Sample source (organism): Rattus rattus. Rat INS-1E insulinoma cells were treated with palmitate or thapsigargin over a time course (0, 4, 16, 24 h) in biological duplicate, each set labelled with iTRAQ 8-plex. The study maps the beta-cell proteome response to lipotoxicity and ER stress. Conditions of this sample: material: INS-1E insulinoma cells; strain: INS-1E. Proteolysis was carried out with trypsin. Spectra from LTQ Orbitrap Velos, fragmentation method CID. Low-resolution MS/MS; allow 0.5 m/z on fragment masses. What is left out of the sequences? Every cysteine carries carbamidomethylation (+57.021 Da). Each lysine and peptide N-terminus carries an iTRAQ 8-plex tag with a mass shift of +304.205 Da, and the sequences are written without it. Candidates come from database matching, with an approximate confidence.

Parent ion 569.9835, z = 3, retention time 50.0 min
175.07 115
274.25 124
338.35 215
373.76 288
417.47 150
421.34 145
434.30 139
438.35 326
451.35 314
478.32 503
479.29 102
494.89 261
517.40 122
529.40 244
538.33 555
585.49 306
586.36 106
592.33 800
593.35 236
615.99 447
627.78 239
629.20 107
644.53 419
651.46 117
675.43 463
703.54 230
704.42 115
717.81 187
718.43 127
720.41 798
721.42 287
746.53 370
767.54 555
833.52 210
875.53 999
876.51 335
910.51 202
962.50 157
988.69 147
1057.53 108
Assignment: EQLAELQNGFVR (prob. 99%)
Modifications: only the fixed ones
Molecular formula: C68[13C]7H122N21[15N]O23
Monoisotopic mass: 1706.9258 Da
Explained intensity: 76%
Backbone bonds with an ion: 10 of 11
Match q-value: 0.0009
Stretches of unproven order: Q2-L3
Annotation:
y1	175.07
y2	274.25
b3(2+)	338.35
b4(2+)	373.76
y7(2+)	417.47
y3	421.34
b1	434.30
b5(2+)	438.35
y4	478.32
y4+i	479.29
b6(2+)	494.89
y9(2+)	517.40
y5	592.33
y5+i	593.35
b8(2+)	615.99
b9(2+)	644.53
b3	675.43
b10(2+)	717.81
y6	720.41
y6+i	721.42
b4	746.53
b11(2+)	767.54
y7	833.52
b5	875.53
b5+i	876.51
y8	962.50
b6	988.69